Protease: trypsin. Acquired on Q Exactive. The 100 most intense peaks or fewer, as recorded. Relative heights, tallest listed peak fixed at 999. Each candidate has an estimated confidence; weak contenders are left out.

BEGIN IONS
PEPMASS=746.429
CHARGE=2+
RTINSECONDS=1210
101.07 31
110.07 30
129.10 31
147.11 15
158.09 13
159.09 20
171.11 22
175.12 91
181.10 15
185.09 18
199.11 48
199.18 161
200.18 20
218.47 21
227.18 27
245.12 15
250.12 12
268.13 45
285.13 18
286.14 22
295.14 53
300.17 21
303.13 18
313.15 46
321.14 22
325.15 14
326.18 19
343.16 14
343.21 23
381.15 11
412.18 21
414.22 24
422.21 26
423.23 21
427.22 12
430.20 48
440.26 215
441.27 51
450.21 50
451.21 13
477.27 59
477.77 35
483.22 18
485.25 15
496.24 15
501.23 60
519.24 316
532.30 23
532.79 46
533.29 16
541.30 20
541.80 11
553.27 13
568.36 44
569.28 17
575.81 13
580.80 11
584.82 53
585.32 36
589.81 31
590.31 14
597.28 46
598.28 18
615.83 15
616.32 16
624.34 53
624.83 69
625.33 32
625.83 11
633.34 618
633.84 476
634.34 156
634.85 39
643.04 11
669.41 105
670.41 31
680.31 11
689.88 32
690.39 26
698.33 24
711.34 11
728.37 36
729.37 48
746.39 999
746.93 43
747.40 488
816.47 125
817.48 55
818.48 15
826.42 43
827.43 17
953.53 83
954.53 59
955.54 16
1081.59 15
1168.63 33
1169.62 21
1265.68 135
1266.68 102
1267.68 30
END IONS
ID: LIPSQHFTKPPAR
Chance of being right: 99%
PTMs: none
Theoretical neutral mass: 1490.8358 Da
Backbone bonds with an ion: 11 of 12
Measured neutral mass: 1490.843 Da
Fragment assignments: y11++ (633.34), y11++ isotope (633.84), y4 (440.26), a2 (199.18), y11++ 2nd isotope (634.34), y11 (1265.68), y7 (816.47), y6 (669.41), y11 isotope (1266.68), y1 (175.12), y8 (953.53), y11-NH3++ (624.83), y8 isotope (954.53), y8++ (477.27), y7 isotope (817.48), y10++ (584.82), int. PSQ-H2O (295.14), y11-H2O++ (624.34), y4 isotope (441.27), int. PSQH (450.21), y9-NH3++ (532.79), int. PSQ (313.15), int. PSQHF (597.28), y5 (568.36), y11++ 3rd isotope (634.85), y10++ isotope (585.32), y8++ isotope (477.77), y10 (1168.63), y12++ (689.88), y11-NH3++ isotope (625.33), y6 isotope (670.41), Imm-Q (101.07), y11 2nd isotope (1267.68), Imm-H (110.07), b2 (227.18), y12++ isotope (690.39), int. PSQHFT (698.33), y3 (343.21), y9-H2O++ (532.30), y9++ (541.30), a2 isotope (200.18), int. PS (185.09), int. HF (285.13), int. PSQHF isotope (598.28), y8 2nd isotope (955.54), y9-NH3++ isotope (533.29), y7 2nd isotope (818.48), y9 (1081.59), y1-NH3 (158.09), y10-H2O++ (575.81), int. PSQH isotope (451.21), y9++ isotope (541.80), y11-NH3++ 2nd isotope (625.83)